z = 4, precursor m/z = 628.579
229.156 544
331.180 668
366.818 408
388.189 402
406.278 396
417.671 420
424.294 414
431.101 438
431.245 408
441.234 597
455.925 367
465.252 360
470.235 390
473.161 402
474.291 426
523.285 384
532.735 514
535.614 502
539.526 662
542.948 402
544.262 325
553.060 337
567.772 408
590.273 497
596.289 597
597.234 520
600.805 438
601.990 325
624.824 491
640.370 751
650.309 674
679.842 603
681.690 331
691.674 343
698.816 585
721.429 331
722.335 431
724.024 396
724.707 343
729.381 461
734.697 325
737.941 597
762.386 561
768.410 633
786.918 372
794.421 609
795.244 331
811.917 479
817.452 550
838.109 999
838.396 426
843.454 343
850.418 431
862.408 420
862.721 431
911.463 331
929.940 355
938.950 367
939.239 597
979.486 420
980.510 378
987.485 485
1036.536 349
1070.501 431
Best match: LPVKVTDSGSSEEKLYSLHPDPI
Certainty: tentative
Observed mass: 2510.287 Da
Peaks accounted for: 229.156 (y2), 441.234 (y4), 734.697 (y20³⁺), 600.805 (b12²⁺), 729.381 (b14²⁺), 1036.536 (y9-H2O)

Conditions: Derived from Mus musculus. The sample: material: plasma; extract: endogenous peptide extract. Digestion enzyme: none used. Measured on timsTOF HT.